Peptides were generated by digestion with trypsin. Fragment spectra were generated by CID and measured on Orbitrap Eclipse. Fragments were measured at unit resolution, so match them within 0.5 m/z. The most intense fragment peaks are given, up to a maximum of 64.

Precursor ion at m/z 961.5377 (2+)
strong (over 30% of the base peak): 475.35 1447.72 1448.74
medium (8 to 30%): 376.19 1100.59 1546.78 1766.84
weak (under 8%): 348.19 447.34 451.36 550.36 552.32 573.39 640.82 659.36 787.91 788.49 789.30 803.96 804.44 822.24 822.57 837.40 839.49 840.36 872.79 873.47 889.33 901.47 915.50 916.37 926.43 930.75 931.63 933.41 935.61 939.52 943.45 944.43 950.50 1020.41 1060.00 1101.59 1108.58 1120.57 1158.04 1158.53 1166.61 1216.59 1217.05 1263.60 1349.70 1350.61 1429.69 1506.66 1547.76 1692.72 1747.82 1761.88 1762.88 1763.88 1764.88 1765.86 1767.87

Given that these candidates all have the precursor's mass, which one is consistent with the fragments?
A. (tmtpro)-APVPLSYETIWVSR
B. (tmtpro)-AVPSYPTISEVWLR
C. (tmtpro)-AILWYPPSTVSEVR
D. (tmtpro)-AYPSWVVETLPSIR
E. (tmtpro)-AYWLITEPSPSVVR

Chosen: B ((tmtpro)-AVPSYPTISEVWLR).

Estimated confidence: confident
Matched peaks:
| m/z | ion |
|---|---|
| 348.19 | a1 |
| 376.19 | b1 |
| 447.34 | a2 |
| 475.35 | b2 |
| 573.39 | y4 |
| 659.36 | b4 |
| 789.30 | y6 |
| 804.44 | b5-H2O |
| 822.57 | b5 |
| 901.47 | b6-H2O |
| 1020.41 | b7 |
| 1100.59 | y9 |
| 1101.59 | y9 isotope |
| 1263.60 | y10 |
| 1349.70 | b10 |
| 1350.61 | y11 |
| 1429.69 | y12-H2O |
| 1447.72 | y12 |
| 1546.78 | y13 |
| 1547.76 | y13 isotope |
| 1747.82 | b13 |